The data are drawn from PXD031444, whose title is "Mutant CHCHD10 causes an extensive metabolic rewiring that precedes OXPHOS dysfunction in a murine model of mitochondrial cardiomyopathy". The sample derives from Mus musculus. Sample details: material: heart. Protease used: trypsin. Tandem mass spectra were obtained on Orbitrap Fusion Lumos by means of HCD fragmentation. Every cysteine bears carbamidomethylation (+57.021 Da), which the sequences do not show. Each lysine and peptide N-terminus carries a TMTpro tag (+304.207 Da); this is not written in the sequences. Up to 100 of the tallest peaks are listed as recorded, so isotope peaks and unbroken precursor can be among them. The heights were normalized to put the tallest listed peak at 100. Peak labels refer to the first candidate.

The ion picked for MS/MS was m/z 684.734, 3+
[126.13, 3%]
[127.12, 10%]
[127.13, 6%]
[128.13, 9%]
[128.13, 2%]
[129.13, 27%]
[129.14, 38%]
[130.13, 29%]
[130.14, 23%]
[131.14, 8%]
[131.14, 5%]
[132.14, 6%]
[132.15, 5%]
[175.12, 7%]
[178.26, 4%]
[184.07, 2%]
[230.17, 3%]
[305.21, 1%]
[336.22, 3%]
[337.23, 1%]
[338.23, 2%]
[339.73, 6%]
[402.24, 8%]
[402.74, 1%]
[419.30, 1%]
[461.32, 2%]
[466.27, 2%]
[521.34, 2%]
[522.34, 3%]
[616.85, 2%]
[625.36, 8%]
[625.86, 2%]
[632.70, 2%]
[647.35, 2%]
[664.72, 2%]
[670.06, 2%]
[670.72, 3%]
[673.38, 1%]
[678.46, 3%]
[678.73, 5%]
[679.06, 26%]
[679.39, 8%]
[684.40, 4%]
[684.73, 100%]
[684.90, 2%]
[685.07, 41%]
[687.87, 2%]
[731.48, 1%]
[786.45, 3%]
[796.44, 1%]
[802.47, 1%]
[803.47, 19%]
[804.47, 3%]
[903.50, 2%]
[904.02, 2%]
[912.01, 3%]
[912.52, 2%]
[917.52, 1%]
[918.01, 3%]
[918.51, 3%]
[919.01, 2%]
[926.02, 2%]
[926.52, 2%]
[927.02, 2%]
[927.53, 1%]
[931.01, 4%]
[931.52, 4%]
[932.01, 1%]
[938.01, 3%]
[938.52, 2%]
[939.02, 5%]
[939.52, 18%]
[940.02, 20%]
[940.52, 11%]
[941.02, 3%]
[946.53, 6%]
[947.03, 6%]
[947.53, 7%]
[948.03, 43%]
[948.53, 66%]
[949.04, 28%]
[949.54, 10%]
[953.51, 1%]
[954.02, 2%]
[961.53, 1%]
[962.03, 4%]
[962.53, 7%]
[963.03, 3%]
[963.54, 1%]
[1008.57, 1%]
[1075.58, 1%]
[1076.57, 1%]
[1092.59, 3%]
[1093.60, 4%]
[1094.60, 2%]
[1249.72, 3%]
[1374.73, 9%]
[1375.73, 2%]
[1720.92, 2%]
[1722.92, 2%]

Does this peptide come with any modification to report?
Modifications to report: none.

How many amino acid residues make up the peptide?
Number of residues: 12.

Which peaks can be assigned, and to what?
175.12 is y1+ +R, 678.46 is y3+ +KA, 339.73 is y3++, 1008.57 is y6+ +TND, 1249.72 is y8+ +QL, 625.36 is y8++, 796.44 is y11++ +QVD, 461.32 is b1+ +R, 803.47 is b4+ +QVD, 402.24 is b4++, 466.27 is b5++ +Q, 1374.73 is b9+, 687.87 is b9++, 904.02 is b10++ +K, 616.85 is y8-NH3++, 786.45 is b4-NH3+, 678.73 is parent-H2O+++, 679.06 is parent-NH3+++, 684.73 is parent+++, 305.21 is tag ion, 126.13 is reporter ion, 127.12 is reporter ion, 127.13 is reporter ion, 128.13 is reporter ion, 128.13 is reporter ion, 129.13 is reporter ion, 129.14 is reporter ion, 130.13 is reporter ion, 130.14 is reporter ion, 131.14 is reporter ion, 131.14 is reporter ion, 132.14 is reporter ion, 132.15 is reporter ion, 402.74 is b4++ isotope, 625.86 is y8++ isotope, 679.39 is parent-NH3+++ isotope, 685.07 is parent+++ isotope, 804.47 is b4+ isotope, 1375.73 is b9+ isotope

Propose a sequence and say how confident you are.
RQVDQLTNDKAR (99%)

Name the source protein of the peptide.
Vimentin (Vim, P20152), residues 159 to 170.